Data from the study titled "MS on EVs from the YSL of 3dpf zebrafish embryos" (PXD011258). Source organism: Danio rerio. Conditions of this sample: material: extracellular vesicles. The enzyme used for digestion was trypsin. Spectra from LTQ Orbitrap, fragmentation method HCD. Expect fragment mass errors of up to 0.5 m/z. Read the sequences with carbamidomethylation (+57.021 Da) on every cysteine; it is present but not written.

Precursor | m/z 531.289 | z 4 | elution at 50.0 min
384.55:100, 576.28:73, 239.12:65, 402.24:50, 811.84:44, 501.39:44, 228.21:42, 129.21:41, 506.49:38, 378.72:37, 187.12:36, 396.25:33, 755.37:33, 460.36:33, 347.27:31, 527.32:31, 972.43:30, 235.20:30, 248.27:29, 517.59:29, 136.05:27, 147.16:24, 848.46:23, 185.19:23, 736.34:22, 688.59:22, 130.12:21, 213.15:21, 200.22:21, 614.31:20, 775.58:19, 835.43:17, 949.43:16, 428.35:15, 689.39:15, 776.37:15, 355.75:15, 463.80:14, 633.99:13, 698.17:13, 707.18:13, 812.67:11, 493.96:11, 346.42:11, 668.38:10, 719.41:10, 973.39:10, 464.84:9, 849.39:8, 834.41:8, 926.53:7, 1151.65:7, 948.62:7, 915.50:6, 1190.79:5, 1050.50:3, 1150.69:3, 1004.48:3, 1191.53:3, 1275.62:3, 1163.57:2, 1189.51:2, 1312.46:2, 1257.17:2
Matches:
1. THYVINEDPKTNHIIVTK: 0.99
Matched intensity: 56%
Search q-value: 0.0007
Neutral mass: 2121.127 Da
Stretches of unproven order: T1-H2, N6-D8, K10-N12
Annotation:
mz,ion
129.21,y1-18
136.05,Y immonium
147.16,y1
239.12,b2
248.27,y2
347.27,y3
355.75,y6^2 or b6-18^2
384.55,y10^3
402.24,b3
460.36,y4
501.39,b4
517.59,b13^3
527.32,y9^2
576.28,y10^2
614.31,b5
698.17,y12^2 or b12-18^2
707.18,b12^2
755.37,y13^2
775.58,b13^2
811.84,y14^2
972.43,b8
973.39,b8 iso1
1150.69,y10